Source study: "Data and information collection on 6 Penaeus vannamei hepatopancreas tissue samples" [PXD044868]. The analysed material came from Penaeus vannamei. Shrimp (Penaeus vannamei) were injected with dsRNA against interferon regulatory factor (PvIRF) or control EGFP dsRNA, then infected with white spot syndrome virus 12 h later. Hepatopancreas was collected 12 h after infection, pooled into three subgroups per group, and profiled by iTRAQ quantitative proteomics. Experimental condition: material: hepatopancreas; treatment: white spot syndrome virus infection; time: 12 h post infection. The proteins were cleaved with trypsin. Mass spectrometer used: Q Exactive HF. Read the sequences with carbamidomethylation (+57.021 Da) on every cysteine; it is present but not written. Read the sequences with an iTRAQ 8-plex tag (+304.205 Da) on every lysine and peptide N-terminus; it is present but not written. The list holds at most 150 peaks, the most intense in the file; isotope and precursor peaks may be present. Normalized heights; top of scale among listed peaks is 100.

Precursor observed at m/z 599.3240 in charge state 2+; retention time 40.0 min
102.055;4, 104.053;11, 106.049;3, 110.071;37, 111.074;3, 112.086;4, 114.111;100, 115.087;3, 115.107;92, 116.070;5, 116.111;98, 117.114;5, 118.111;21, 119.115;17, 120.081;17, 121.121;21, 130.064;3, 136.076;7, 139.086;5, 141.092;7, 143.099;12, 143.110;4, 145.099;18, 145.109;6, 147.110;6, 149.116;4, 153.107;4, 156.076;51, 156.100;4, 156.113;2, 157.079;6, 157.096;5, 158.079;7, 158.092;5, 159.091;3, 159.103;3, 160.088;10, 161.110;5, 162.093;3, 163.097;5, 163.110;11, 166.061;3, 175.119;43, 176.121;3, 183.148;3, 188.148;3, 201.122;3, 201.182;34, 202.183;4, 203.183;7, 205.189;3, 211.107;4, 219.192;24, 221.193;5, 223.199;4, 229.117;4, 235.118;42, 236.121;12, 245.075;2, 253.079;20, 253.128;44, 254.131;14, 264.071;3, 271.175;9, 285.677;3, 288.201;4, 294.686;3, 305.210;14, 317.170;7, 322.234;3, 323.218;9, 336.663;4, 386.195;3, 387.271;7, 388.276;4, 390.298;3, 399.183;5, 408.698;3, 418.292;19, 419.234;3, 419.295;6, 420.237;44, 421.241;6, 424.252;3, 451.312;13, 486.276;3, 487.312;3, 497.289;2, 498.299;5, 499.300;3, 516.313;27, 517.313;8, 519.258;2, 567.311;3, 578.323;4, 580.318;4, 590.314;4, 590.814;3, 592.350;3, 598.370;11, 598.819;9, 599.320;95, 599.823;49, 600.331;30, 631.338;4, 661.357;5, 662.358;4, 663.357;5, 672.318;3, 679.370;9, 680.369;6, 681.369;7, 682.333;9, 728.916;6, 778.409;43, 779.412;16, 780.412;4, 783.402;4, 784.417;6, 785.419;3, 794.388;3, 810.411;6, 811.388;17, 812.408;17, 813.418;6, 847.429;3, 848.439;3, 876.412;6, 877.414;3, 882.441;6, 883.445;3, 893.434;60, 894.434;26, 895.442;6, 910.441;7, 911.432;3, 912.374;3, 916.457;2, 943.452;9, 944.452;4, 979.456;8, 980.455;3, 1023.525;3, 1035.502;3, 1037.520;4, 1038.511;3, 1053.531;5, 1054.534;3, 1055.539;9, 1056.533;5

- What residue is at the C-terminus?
  Arginine, i.e. R.

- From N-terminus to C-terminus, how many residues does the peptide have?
  7 residues in total.

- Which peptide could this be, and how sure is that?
  N(deam)FDEVLR
Assignment confidence: almost certain, 99%

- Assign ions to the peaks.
  175.119 [y1], 288.201 [y2], 387.271 [y3], 516.313 [y4], 631.338 [y5], 778.409 [y6], 420.237 [b1], 567.311 [b2], 682.333 [b3], 811.388 [b4], 910.441 [b5], 1023.525 [b6], 158.092 [y1-NH3], 271.175 [y2-NH3], 498.299 [y4-H2O], 590.314 [prec-H2O++], 599.320 [prec++], 102.055 [immonium E], 112.086 [immonium R-NH3], 305.210 [whole tag], 114.111 [reporter ion], 115.107 [reporter ion], 116.111 [reporter ion], 117.114 [reporter ion], 118.111 [reporter ion], 119.115 [reporter ion], 121.121 [reporter ion], 176.121 [y1 13C], 388.276 [y3 13C], 421.241 [b1 13C], 499.300 [y4-H2O 13C], 517.313 [y4 13C], 590.814 [prec-H2O++ 13C], 599.823 [prec++ 13C], 779.412 [y6 13C], 780.412 [y6 13C2]

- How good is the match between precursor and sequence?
  Taking 599.3245 as the calculated m/z, the error equals -0.8 ppm.

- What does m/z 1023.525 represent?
  m/z 1023.525 = b6; the first 6 residues (NFDEVL), charge 1+.

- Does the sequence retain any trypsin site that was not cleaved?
  Missed cleavages: none.

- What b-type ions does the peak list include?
  b1, b2, b3, b4, b5 and b6.